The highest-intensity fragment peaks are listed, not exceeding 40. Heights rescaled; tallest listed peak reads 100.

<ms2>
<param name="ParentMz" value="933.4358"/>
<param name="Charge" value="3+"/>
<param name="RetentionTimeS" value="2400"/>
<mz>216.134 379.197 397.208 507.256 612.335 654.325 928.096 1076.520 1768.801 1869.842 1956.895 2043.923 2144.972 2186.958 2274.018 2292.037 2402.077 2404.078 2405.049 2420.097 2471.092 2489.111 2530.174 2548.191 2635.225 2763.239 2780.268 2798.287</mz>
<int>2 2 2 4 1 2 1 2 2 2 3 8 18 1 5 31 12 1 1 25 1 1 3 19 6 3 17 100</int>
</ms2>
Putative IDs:
* YSKQFTSSTSYNRGDSTFESKSYK 0.99
PTMs: none
Formula: C122H180N32O44
Calculated monoisotopic mass: 2797.2831 Da
Error: +0.9 ppm
From protein: Fibrinogen alpha chain (FGA, P02671)
Precursor neutral mass: 2797.286 Da
Order not fixed by the main ion series: S8-T9, S10-D15, S16-E19, S20-K21, Y23-K24
Interpreted peaks: 216.134 is int(SK); 379.197 is b3; 397.208 is y3; 507.256 is b4; 612.335 is y5; 654.325 is b5; 1076.520 is y9; 1768.801 is y15; 1956.895 is y17; 2043.923 is y18; 2144.972 is y19; 2186.958 is b19; 2292.037 is y20; 2402.077 is b21; 2420.097 is y21; 2471.092 is b22-H2O; 2489.111 is b22; 2530.174 is y22-H2O; 2548.191 is y22; 2635.225 is y23; 2798.287 is prec

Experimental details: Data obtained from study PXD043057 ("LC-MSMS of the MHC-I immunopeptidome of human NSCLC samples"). The sample derives from Homo sapiens. The sample: material: lung tumor tissue; clinical group: non-small cell lung carcinoma; extract: MHC class I immunoprecipitation (W6/32), eluted peptides. Sample preparation did not include digestion with a protease. Mass spectrometer: orbitrap.